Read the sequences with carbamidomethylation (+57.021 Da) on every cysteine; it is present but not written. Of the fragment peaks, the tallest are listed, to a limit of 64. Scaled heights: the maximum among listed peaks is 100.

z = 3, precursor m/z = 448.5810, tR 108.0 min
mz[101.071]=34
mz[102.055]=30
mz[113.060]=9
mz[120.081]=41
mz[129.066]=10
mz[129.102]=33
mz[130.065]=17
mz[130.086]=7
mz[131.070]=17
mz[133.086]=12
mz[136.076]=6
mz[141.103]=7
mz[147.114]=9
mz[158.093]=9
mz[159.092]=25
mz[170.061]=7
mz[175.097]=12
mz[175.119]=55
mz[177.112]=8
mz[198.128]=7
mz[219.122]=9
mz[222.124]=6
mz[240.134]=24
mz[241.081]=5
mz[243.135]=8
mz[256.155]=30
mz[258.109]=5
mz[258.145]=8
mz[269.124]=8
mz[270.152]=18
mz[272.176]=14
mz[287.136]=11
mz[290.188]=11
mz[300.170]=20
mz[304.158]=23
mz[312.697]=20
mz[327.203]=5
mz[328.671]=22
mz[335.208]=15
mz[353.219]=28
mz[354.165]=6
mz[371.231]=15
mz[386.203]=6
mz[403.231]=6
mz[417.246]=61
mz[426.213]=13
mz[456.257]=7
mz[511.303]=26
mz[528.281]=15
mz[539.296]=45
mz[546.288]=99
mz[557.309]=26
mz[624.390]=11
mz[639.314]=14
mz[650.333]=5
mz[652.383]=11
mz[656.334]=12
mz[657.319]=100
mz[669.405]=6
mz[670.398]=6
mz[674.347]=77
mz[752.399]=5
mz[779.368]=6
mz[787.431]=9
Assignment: EKLWIQELER - almost certain
PTMs: none
Calculated monoisotopic mass: 1342.7245 Da
Error: -2.5 ppm
Matched intensity: 65%
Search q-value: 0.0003
Protein's organism: Saccharomyces cerevisiae
Measured neutral mass: 1342.721 Da
Residues the ladder does not order: E1-K2, L8-E9
Explained peaks: 101.07 is Q immonium, 102.06 is a1, 158.09 is y1-NH3, 159.09 is W immonium, 175.12 is y1, 177.11 is b3-H2O 2+, 240.13 is b2-H2O, 243.14 is int(EL), 258.11 is int(QE), 258.15 is b2, 270.15 is b4-H2O 2+, 272.18 is int(LW-CO), 287.14 is y2-NH3, 300.17 is int(LW), 328.67 is y5-H2O 2+, 353.22 is b3-H2O, 371.23 is b3, 417.25 is y3, 528.28 is y4-H2O, 539.30 is b4-H2O, 546.29 is y4, 557.31 is b4, 652.38 is b5-H2O, 656.33 is y5-H2O, 657.32 is y5-NH3, 670.40 is b5, 674.35 is y5, 787.43 is y6

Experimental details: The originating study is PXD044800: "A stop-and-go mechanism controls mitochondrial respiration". Sample species: Saccharomyces cerevisiae. Experimental condition: material: mitochondria. Digestion protease: trypsin. MS/MS acquired on Orbitrap Exploris 480.